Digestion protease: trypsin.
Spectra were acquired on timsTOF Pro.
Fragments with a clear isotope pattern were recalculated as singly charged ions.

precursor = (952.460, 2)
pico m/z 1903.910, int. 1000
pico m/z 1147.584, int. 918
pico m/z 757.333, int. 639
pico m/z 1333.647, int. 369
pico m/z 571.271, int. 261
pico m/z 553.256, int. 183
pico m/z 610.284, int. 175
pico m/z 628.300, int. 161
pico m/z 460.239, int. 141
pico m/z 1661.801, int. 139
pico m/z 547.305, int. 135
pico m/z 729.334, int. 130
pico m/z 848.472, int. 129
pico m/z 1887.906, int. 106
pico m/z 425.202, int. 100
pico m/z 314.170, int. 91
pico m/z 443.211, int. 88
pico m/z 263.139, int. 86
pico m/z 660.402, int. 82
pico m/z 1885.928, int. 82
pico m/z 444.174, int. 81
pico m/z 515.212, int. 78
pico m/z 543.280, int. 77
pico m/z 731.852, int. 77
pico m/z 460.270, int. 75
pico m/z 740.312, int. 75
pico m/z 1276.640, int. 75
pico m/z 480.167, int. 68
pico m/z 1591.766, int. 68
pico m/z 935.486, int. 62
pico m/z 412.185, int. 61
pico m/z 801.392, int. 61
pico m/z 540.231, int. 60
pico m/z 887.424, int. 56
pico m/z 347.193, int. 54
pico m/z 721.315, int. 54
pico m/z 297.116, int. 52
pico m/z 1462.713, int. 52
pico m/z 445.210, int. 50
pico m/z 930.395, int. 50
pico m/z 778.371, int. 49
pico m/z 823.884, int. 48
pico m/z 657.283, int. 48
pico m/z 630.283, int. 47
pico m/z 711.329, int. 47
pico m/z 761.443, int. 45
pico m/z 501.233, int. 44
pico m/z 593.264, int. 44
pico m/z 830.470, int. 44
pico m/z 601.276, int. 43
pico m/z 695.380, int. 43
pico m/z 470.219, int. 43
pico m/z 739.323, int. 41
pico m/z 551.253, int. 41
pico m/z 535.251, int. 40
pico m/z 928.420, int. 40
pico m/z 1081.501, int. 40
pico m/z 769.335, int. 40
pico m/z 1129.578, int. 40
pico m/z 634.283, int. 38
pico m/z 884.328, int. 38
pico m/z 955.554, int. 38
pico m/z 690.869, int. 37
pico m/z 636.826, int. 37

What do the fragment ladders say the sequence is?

At charge 2+, a precursor m/z of 952.460 gives a neutral mass of 1902.905 Da.

The y series goes from the C-terminus, and its starting value is water plus a proton (19.018):
y 347.193: +328.175 = an unread stretch
y 460.270: +113.077 = L/I
y 547.305: +87.035 = S
y 660.402: +113.097 = L/I
y 761.443: +101.041 = T
y 848.472: +87.029 = S
y 935.486: +87.014 = S
y 1147.584: +212.098 = a gap consistent with D + P
y 1276.640: +129.056 = E
y 1333.647: +57.007 = G
y 1661.801: +328.154 = an unread stretch
From the end of the y ladder to the whole peptide (MH+): 242.11 = a gap consistent with E + L/I, or N + Q

b ladder from the N-terminus, baseline proton = 1.007:
b 314.170: +313.163 = an unread stretch
b 443.211: +129.041 = E
b 571.271: +128.060 = Q
b 628.300: +57.029 = G
b 757.333: +129.033 = E

Given the precursor mass, the b ion at 314.170 and the y ion at 1661.801 break bonds that are 71.05 apart: A

From these steps alone: (242.11 Da)AEQGE(212.098 Da)SSTLSL(328.175 Da). Read L as L or I.

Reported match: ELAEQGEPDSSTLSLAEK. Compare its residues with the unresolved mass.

EL weighs 242.127, for the gap of 242.11.
PD weighs 212.080, for the gap of 212.098.
AEK weighs 328.175, for the gap of 328.175.
Its calculated mass is 1902.906 Da, and the precursor gives 1902.905.

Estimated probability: 99%
Annotated peaks: y3 = 347.193, y4 = 460.270, y5 = 547.305, y6 = 660.402, y7 = 761.443, y8 = 848.472, y9 = 935.486, y11 = 1147.584, y12 = 1276.640, y13 = 1333.647, y16 = 1661.801, b3 = 314.170, b4 = 443.211, b5 = 571.271, b6 = 628.300, b7 = 757.333, y8-H2O = 830.470, y11-H2O = 1129.578, b4-H2O = 425.202, b5-H2O = 553.256, b6-H2O = 610.284, b7-H2O = 739.323, b7-NH3 = 740.312, a5 = 543.280, parent = 1903.910, internal-QGEP = 412.185, internal-EQGE = 444.174